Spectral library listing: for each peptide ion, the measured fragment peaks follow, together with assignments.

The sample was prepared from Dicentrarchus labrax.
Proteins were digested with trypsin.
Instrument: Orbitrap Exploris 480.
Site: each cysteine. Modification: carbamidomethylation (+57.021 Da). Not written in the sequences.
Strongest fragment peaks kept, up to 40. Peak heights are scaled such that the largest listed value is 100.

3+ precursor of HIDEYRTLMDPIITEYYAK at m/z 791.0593
[120.081, 30]
[129.102, 55] y(1)-H2O
[130.086, 21] y(1)-NH3
[136.076, 100] Imm-Y
[147.113, 36] y(1)
[159.092, 10]
[175.120, 12]
[183.149, 15] int(PI-CO)
[200.139, 19] y(2)-H2O
[211.144, 12] int(PI)
[218.150, 37] y(2)
[223.155, 90] a(2)
[251.150, 51] b(2)
[381.214, 21] y(3)
[544.277, 16] y(4)
[637.795, 56] b(10) 2+
[686.321, 26] b(11) 2+
[705.379, 11]
[742.865, 37] b(12) 2+
[749.446, 13]
[774.362, 19] y(6)
[799.407, 18] b(13) 2+
[840.923, 18] b(14)-H2O 2+
[850.466, 15]
[887.456, 19] y(7)
[905.446, 20] b(15)-H2O 2+
[909.415, 10]
[914.452, 20] b(15) 2+
[939.481, 10]
[979.541, 15]
[1024.440, 33]
[1050.577, 15]
[1061.019, 43] y(17) 2+
[1097.589, 43] y(9)
[1117.559, 21] y(18) 2+
[1137.529, 16]
[1138.549, 10]
[1165.600, 16]
[1274.586, 22] b(10)
[1282.647, 17]
Chance of being right: 99%

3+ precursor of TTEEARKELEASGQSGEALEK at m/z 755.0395
[129.102, 49] y(1)-H2O
[130.086, 77] y(1)-NH3
[147.113, 59] y(1)
[157.096, 30]
[175.107, 91] a(2)
[182.090, 30]
[185.091, 37] b(2)-H2O
[203.102, 82] b(2)
[258.143, 32] y(2)-H2O
[262.148, 28]
[276.155, 39] y(2)
[314.131, 23] b(3)-H2O
[460.272, 36] y(4)
[529.768, 23] b(9) 2+
[608.337, 23]
[646.331, 30] y(6)
[651.311, 96] y(13)-NH3 2+
[652.301, 27]
[673.321, 30] b(12) 2+
[723.337, 90]
[733.375, 78] y(7)
[734.367, 38]
[745.864, 56]
[746.840, 29]
[747.322, 27]
[749.039, 54] p-H2O 3+
[861.417, 26] y(8)
[901.955, 24] y(17) 2+
[902.432, 43] b(17) 2+
[902.912, 33]
[918.451, 80] y(9)
[930.442, 24]
[937.939, 38] b(18) 2+
[945.448, 26] b(8)
[966.475, 31] y(18) 2+
[1005.480, 100] y(10)
[1031.018, 80] y(19) 2+
[1059.501, 30] y(11)-NH3
[1076.519, 55] y(11)
[1077.539, 33]
Chance of being right: 99%

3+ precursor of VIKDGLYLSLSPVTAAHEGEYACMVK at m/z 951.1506
[129.102, 100] y(1)-H2O
[130.086, 10] y(1)-NH3
[136.076, 11] Imm-Y
[147.113, 19] y(1)
[185.165, 41] a(2)
[213.160, 9] b(2)
[244.129, 12] int(KD)
[246.181, 11] y(2)
[286.140, 10] int(DGL)
[414.235, 14] int(IKDG)
[449.203, 8] int(DGLY)
[456.283, 15] b(4)
[577.298, 14]
[598.393, 8] a(6)
[612.262, 12] y(10) 2+
[626.388, 13] b(6)
[690.382, 14]
[756.461, 18]
[789.451, 10] b(7)
[831.885, 26] y(15) 2+
[875.400, 18] y(16) 2+
[880.444, 30]
[902.544, 8]
[931.945, 8] y(17) 2+
[932.446, 10] y(17) 2+ iso1
[957.417, 25] y(8)
[975.458, 24] y(18) 2+
[977.525, 7]
[1032.005, 20] y(19) 2+
[1086.459, 22] y(9)
[1113.539, 22] y(20) 2+
[1198.581, 8] y(22) 2+
[1223.520, 27] y(10)
[1256.121, 11]
[1294.557, 17] y(11)
[1320.170, 13]
[1365.597, 12] y(12)
[1466.641, 14] y(13)
[1662.771, 30] y(15)
[1749.808, 13] y(16)
Chance of being right: 99%